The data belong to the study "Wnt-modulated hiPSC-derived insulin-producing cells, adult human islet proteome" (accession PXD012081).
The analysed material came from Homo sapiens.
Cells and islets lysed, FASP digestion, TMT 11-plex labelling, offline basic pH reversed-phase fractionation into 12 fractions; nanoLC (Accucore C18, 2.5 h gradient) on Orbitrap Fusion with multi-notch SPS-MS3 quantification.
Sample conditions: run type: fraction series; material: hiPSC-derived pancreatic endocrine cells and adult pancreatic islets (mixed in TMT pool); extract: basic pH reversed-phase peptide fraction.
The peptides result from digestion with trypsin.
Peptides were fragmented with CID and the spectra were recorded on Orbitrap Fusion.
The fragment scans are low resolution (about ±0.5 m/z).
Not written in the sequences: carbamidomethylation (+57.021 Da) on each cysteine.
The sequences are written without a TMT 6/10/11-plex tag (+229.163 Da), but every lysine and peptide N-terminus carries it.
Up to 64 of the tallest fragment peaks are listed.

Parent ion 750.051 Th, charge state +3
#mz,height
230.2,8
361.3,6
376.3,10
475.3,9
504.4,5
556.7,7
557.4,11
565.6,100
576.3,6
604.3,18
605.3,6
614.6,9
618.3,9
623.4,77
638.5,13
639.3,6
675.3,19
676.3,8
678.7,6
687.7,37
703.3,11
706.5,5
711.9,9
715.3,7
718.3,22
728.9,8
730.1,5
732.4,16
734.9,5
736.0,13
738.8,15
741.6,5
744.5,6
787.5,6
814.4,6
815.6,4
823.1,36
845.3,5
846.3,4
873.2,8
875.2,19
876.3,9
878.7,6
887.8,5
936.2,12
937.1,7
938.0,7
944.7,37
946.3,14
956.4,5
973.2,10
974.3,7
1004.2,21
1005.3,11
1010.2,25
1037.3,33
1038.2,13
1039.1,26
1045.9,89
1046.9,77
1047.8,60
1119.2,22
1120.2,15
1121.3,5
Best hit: MNEAAEEDRQLNNQK
Estimated probability: 0.99
PTMs: only the fixed ones
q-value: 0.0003
Organism: Homo sapiens
Measured neutral mass: 2247.131 Da
Order taken from the database: A5-E6
Labelled peaks:
| m/z | ion |
|---|---|
| 376.3 | y1 |
| 504.4 | y2 |
| 618.3 | y3 |
| 732.4 | y4 |
| 845.3 | y5 |
| 973.2 | y6 |
| 565.6 | y7^2 |
| 687.7 | y9^2 |
| 787.5 | y11^2 |
| 823.1 | y12^2 |
| 944.7 | y14^2 |
| 361.3 | b1 |
| 475.3 | b2 |
| 604.3 | b3 |
| 675.3 | b4 |
| 875.2 | b6 |
| 1004.2 | b7 |
| 638.5 | b9^2 |
| 873.2 | b13^2 |
| 715.3 | y4-NH3 |
| 956.4 | y6-NH3 |
| 576.3 | a3 |
| 718.3 | a5 |
| 605.3 | b3 iso1 |
| 676.3 | b4 iso1 |
| 876.3 | b6 iso1 |
| 974.3 | y6 iso1 |
| 1005.3 | b7 iso1 |